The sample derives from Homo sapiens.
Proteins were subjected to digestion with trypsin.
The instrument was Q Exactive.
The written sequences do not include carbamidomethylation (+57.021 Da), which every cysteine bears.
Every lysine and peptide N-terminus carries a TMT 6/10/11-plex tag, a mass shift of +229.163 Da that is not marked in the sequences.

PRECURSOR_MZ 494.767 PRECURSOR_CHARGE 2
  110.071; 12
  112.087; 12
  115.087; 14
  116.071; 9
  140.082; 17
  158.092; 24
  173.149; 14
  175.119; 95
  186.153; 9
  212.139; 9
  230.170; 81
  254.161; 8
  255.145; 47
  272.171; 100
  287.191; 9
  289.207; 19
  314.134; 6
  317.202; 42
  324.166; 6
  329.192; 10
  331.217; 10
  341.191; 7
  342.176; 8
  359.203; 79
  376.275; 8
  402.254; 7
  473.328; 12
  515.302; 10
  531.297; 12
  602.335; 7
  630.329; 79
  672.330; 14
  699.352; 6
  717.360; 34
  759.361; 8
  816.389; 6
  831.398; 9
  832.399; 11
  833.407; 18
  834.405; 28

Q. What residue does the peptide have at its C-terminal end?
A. R (arginine).

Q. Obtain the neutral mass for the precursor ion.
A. 987.519 Da, i.e. (m/z − 1.00728) × 2.

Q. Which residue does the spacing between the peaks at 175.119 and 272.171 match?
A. Between the peaks lies a gap of 97.052, matching proline (P), for which the residue mass is 97.053.

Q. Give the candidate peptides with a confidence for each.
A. SPTDSPR (confidence 95%)

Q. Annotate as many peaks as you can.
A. y2 272.171 | y1 175.119 | whole tag 230.170 | b4 630.329 | y3 359.203 | y2-NH3 255.145 | b1 317.202 | b5 717.360 | y1-NH3 158.092 | a1 289.207 | y6 672.330 | immonium R-NH3 112.087 | b3 515.302 | y3-NH3 342.176 | y2-H2O 254.161 | a4 602.335 | y3-H2O 341.191 | b5-H2O 699.352 | int PTD 314.134

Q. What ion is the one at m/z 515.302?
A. m/z 515.302 corresponds to b3, i.e. the first 3 residues (SPT), charge 1+.

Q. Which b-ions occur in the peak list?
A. b1, b3, b4 and b5.

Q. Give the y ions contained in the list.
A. y1, y2, y3 and y6.

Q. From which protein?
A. Centromere protein F (CENPF, P49454), residues 3079 to 3085; number of other genes with the same peptide: 1.